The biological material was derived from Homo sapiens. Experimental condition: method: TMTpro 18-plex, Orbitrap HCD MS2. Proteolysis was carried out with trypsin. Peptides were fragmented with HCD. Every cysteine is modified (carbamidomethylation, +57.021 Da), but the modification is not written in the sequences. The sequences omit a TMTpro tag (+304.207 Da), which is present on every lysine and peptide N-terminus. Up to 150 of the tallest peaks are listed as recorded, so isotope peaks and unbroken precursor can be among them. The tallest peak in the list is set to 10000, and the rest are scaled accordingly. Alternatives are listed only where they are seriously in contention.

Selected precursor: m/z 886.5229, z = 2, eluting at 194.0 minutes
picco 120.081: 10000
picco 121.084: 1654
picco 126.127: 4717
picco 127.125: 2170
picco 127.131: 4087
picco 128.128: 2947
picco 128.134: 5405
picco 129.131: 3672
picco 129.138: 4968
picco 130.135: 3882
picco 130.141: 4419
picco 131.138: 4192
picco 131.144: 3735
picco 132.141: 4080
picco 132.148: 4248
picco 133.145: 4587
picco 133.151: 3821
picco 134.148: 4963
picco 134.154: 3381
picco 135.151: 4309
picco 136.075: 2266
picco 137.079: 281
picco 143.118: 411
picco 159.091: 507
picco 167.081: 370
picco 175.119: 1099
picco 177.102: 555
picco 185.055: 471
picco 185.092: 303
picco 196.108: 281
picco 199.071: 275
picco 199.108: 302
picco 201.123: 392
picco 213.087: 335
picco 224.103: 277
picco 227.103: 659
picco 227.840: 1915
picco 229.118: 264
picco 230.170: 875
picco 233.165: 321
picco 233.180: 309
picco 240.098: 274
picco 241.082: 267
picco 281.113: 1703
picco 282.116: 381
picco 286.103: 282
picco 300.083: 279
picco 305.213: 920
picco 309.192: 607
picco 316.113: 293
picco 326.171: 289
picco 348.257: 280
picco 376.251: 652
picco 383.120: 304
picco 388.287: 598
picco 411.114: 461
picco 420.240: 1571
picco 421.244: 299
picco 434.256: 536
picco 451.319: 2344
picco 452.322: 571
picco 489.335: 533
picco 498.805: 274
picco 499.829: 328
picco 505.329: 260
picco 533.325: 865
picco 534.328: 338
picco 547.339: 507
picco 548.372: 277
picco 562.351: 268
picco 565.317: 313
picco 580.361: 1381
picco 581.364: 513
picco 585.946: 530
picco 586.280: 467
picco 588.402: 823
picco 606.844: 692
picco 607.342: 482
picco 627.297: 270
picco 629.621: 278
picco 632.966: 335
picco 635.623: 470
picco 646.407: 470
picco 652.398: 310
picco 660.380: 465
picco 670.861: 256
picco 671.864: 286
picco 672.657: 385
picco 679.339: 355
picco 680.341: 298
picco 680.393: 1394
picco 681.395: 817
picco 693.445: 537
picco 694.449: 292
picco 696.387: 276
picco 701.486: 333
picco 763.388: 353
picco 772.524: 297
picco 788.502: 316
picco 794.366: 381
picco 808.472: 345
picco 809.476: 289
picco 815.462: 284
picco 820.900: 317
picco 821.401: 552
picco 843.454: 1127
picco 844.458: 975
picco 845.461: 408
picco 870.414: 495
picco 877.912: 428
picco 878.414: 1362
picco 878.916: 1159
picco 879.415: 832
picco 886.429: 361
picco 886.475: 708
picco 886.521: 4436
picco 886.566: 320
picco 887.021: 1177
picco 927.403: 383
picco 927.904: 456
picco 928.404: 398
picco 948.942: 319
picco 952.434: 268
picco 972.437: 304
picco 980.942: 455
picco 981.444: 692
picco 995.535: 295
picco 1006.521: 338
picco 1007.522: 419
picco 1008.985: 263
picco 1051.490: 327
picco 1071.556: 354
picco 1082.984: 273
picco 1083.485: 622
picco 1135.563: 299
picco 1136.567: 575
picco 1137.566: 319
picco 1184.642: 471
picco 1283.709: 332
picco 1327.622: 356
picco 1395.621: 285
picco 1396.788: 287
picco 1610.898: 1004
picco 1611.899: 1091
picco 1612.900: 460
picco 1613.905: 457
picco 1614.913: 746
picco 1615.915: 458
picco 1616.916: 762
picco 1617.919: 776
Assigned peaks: 175.119 -> y1 +R; 660.380 -> y5; 1071.556 -> y9; 1184.642 -> y10 +L; 1283.709 -> y11 +V; 1396.788 -> y12 +L; 376.251 -> b1 +A; 489.335 -> b2 +L; 588.402 -> b3 +V; 701.486 -> b4 +L; 772.524 -> b5 +A; 348.257 -> a1; 886.521 -> p^2+; 159.091 -> W immonium; 305.213 -> tag ion; 126.127 -> reporter ion; 127.125 -> reporter ion; 127.131 -> reporter ion; 128.128 -> reporter ion; 128.134 -> reporter ion; 129.131 -> reporter ion; 129.138 -> reporter ion; 130.135 -> reporter ion; 130.141 -> reporter ion; 131.138 -> reporter ion; 131.144 -> reporter ion; 132.141 -> reporter ion; 132.148 -> reporter ion; 133.145 -> reporter ion; 133.151 -> reporter ion; 134.148 -> reporter ion; 134.154 -> reporter ion; 135.151 -> reporter ion; 887.021 -> p^2+ isotope
Suggested sequence: ALVLANPEVSLWR
Confidence in the match: 90%
Alternative assignments: none
Modifications: only the fixed ones
Calculated monoisotopic mass: 1771.0317 Da
Bond coverage: 7 of 12
Protein match: Midasin (MDN1, Q9NU22)
Observed mass: 1771.031 Da
Order not fixed by the main ion series: N6-E8, V9-W12